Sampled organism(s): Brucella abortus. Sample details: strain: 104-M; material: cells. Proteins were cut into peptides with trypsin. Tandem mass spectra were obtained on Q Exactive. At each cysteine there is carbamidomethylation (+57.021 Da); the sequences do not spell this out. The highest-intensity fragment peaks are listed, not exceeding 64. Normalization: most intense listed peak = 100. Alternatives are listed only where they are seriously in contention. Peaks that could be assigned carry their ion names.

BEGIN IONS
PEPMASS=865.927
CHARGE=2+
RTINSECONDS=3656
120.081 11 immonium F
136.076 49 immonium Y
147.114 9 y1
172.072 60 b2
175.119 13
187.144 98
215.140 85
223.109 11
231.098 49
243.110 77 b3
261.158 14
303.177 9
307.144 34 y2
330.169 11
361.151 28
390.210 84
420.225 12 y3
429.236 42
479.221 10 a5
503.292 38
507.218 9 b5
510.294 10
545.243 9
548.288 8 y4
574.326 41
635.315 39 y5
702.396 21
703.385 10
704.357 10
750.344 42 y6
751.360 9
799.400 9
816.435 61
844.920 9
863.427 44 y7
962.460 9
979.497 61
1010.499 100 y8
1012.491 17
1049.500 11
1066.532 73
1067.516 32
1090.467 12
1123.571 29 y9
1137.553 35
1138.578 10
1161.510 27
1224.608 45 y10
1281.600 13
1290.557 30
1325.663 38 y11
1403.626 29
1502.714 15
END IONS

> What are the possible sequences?
- GNAYTTLFIDSQICK: almost certain, 99%

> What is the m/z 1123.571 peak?
m/z 1123.571 corresponds to y9, i.e. the last 9 residues (LFIDSQICK), charge 1+.

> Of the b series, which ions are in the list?
b2, b3 and b5.

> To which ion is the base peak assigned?
m/z: 1010.499 | Ion: y8 | Description: the last 8 residues (FIDSQICK), charge 1+

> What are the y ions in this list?
y1, y2, y3, y4, y5, y6, y7, y8, y9, y10 and y11.